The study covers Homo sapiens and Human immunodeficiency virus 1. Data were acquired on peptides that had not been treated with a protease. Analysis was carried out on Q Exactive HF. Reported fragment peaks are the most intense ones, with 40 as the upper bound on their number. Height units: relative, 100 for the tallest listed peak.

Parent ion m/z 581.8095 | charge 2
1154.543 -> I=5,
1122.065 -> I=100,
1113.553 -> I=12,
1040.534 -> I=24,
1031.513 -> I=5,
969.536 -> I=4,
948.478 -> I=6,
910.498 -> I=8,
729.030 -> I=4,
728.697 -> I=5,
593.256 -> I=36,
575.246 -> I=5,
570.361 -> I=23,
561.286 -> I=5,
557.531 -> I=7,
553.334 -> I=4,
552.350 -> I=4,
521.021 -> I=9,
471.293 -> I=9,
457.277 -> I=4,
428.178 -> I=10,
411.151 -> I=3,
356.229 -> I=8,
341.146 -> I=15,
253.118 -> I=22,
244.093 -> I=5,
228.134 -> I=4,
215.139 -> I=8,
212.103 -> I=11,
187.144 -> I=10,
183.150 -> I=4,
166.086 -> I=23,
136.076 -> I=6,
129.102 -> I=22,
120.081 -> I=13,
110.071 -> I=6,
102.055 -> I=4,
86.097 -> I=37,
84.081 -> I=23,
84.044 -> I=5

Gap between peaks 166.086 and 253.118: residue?
Observed difference: 87.032. Matching residue: serine (S). Residue mass: 87.032.

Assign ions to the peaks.
imm(L/I) 86.097 | y5 593.256 | imm(K-NH3) 84.081 | y1 166.086 | b5 570.361 | y2 253.118 | int PNE 341.146 | imm(F) 120.081 | int PN 212.103 | int PNES 428.178 | a2 187.144 | b4 471.293 | b2 215.139 | b8 910.498 | int KQV 356.229 | y8 948.478 | y5-H2O 575.246 | int NE 244.093 | imm(E-H2O) 84.044 | y9-H2O 1031.513 | int TKQV 457.277 | int QV 228.134 | b5-NH3 553.334 | imm(E) 102.055 | b5-H2O 552.350

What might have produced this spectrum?
* ITKQVPNESF: 0.99

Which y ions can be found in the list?
y1, y2, y5 and y8.

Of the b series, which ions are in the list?
b2, b4, b5 and b8.

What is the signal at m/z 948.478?
Ion: y8. m/z: 948.478. Corresponds to the last 8 residues (KQVPNESF), charge 1+.